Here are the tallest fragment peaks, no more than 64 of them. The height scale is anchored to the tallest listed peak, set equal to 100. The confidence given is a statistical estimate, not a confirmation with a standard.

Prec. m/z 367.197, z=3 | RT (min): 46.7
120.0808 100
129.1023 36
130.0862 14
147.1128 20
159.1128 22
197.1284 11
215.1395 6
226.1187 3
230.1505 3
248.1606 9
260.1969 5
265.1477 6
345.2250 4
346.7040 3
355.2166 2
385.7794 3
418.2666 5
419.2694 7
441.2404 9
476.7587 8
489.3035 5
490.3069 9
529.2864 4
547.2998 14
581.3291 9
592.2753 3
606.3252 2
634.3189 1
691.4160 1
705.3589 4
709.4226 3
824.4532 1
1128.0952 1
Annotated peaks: 147.11 [y1+] | 248.16 [y2+] | 581.33 [y5+] | 709.42 [y6+] | 355.22 [y6++] | 824.45 [y7+] | 441.24 [y8++] | 476.76 [y9++] | 129.10 [y1-H2O+] | 130.09 [y1-NH3+] | 230.15 [y2-H2O+] | 691.42 [y6-H2O+] | 346.70 [y6-NH3++] | 197.13 [internal-LT-H2O] | 215.14 [internal-LT] | 120.08 [immonium F]
Suggested sequence: FAGDKGYLTK
Estimated probability: 98%
Lower-ranked matches: none in contention
Modified residues: none; Molecular formula: C51H78N12O15; Theoretical neutral mass: 1098.5710 Da; Cleavages seen: 7 of 9; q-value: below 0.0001; Protein: Protein S100-A10 (S100A10, P60903); Taxon: Homo sapiens; Observed mass: 1098.569 Da; Order taken from the database: G6-L8

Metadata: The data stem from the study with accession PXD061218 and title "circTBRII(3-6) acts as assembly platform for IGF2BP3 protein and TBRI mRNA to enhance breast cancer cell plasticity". In terms of species, the sample is from Homo sapiens. Experimental condition: strain: MDA-MB-231; material: cell lysate; extract: RNA pull-down with biotinylated antisense probe, on-bead tryptic digest. The proteins underwent trypsin digestion. Recorded with HCD fragmentation (instrument: Orbitrap Exploris 480).